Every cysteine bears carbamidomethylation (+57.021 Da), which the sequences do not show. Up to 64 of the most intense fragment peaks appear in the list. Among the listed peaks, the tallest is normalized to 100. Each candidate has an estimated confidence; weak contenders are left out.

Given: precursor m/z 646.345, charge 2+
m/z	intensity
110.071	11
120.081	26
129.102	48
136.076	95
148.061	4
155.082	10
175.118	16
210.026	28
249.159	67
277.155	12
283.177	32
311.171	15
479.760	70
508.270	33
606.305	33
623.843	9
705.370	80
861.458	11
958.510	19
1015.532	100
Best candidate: IYGPGVVCTIGR [secure]
Taxon: Pseudomonas putida; Observed mass: 1290.675 Da
Marked peaks: 1015.532: y10, 136.076: imm. Y, 705.370: y6, 479.760: y9²⁺, 249.159: a2, 508.270: y10²⁺, 606.305: y5, 958.510: y9, 175.118: y1, 311.171: GPGV internal, 277.155: b2, 861.458: y8, 155.082: GP internal

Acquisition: Sample: Pseudomonas putida KT2440. The sample: strain: PaW85 (KT2440 isogenic); material: whole cells; genotype: truA deletion; medium: M9 glucose + casamino acids; time: mid-log phase. enzyme=trypsin. MS/MS acquired on LTQ Orbitrap XL.